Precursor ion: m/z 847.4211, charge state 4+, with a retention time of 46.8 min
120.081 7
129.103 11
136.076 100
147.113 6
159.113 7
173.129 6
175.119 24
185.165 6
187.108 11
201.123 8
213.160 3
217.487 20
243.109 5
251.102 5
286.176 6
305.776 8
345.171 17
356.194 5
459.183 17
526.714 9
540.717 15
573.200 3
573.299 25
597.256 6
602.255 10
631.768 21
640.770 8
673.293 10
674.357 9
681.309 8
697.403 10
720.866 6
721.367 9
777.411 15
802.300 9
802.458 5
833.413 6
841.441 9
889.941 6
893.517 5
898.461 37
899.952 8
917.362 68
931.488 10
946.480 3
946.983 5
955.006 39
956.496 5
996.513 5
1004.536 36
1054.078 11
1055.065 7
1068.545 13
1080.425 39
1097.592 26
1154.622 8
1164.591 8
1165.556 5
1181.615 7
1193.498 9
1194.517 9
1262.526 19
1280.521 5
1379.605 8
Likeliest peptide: [+57.0215]-RMPC[+57.0215]AEDYLSVVLNQLC[+57.0215]VLHEKTPVSDR, speculative, 35%; or RM[+57.0215]PC[+57.0215]AEDYLSVVLNQLC[+57.0215]VLHEKTPVSDR, speculative, 30%
The fragments leave the site open.
Measured neutral mass: 3385.655 Da
Explained peaks (best match):
120.081 7 ?
129.103 11 ?
136.076 100 imm(Y)
147.113 6 ?
159.113 7 int(SV-CO)
173.129 6 int(LS-CO)
175.119 24 y1
185.165 6 int(VL-CO)
187.108 11 int(SV)
201.123 8 int(LS)
213.160 3 int(VL)
217.487 20 ?
243.109 5 int(NQ)
251.102 5 ?
286.176 6 int(SVV)
305.776 8 ?
345.171 17 b2
356.194 5 int(LNQ)
459.183 17 b7 2+
526.714 9 ?
540.717 15 b8 2+
573.200 3 int(PC[+57.0215]AED)
573.299 25 y5
597.256 6 b9 2+
602.255 10 b4
631.768 21 b10-H2O 2+
640.770 8 b10 2+
673.293 10 b5
674.357 9 y6
681.309 8 b11-H2O 2+
697.403 10 ?
720.866 6 y12 2+
721.367 9 y12 2+ isotope
777.411 15 y13 2+
802.300 9 ?
802.458 5 ?
833.413 6 ?
841.441 9 y14 2+
889.941 6 y15-NH3 2+
893.517 5 ?
898.461 37 y15 2+
899.952 8 ?
917.362 68 b7
931.488 10 y8
946.480 3 y16-NH3 2+
946.983 5 y16-NH3 2+ isotope
955.006 39 y16 2+
956.496 5 ?
996.513 5 ?
1004.536 36 y17 2+
1054.078 11 y18 2+
1055.065 7 ?
1068.545 13 y9
1080.425 39 b8
1097.592 26 y19 2+
1154.622 8 ?
1164.591 8 y10-NH3
1165.556 5 ?
1181.615 7 y10
1193.498 9 b9
1194.517 9 ?
1262.526 19 b10-H2O
1280.521 5 ?
1379.605 8 b11

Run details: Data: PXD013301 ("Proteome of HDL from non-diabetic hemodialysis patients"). The sample comes from Homo sapiens. Sample details: material: HDL from plasma; clinical group: healthy control (potential kidney donor). Digestion of the proteins employed trypsin. Acquired on Q Exactive.